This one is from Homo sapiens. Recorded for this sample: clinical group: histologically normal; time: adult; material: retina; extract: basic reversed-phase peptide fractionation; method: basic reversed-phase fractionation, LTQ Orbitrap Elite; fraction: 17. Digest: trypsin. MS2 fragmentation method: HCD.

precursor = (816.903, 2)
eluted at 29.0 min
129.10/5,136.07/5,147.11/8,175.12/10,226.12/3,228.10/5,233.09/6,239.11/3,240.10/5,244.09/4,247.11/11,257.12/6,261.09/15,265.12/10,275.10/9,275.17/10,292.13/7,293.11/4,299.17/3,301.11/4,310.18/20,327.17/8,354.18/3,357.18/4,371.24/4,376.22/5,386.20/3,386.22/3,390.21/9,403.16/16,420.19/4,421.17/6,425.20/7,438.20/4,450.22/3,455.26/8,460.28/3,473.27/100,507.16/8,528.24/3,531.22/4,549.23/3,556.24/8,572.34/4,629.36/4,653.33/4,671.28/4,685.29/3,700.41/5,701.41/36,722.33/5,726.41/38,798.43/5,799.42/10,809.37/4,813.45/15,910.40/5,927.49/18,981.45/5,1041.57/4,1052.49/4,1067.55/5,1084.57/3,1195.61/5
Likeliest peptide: EYQQR[Deamidated]NSPGVPTGAK
Match probability: 0.99
Bonds covered: 12 of 14; Stretches of unproven order: E1-Y2, G13-A14
Annotated peaks:
129.10/5 "y1-H2O",136.07/5 "Imm-Y",147.11/8 "y1",175.12/10 "unassigned",226.12/3 "unassigned",228.10/5 "unassigned",233.09/6 "unassigned",239.11/3 "unassigned",240.10/5 "unassigned",244.09/4 "unassigned",247.11/11 "unassigned",257.12/6 "int(QQ)",261.09/15 "unassigned",265.12/10 "a2",275.10/9 "b2-H2O",275.17/10 "y3",292.13/7 "int(YQ)",293.11/4 "b2",299.17/3 "unassigned",301.11/4 "unassigned",310.18/20 "unassigned",327.17/8 "int(PTGA)",354.18/3 "unassigned",357.18/4 "unassigned",371.24/4 "unassigned",376.22/5 "y4",386.20/3 "unassigned",386.22/3 "unassigned",390.21/9 "unassigned",403.16/16 "b3-H2O",420.19/4 "int(YQQ)",421.17/6 "b3",425.20/7 "unassigned",438.20/4 "unassigned",450.22/3 "unassigned",455.26/8 "y5-H2O",460.28/3 "unassigned",473.27/100 "y5",507.16/8 "unassigned",528.24/3 "unassigned",531.22/4 "b4-H2O",549.23/3 "b4",556.24/8 "unassigned",572.34/4 "y6",629.36/4 "y7",653.33/4 "unassigned",671.28/4 "unassigned",685.29/3 "unassigned",700.41/5 "unassigned",701.41/36 "unassigned",722.33/5 "unassigned",726.41/38 "y8",798.43/5 "unassigned",799.42/10 "unassigned",809.37/4 "unassigned",813.45/15 "y9",910.40/5 "unassigned",927.49/18 "y10",981.45/5 "unassigned",1041.57/4 "unassigned",1052.49/4 "unassigned",1067.55/5 "y11-NH3",1084.57/3 "y11",1195.61/5 "y12-NH3"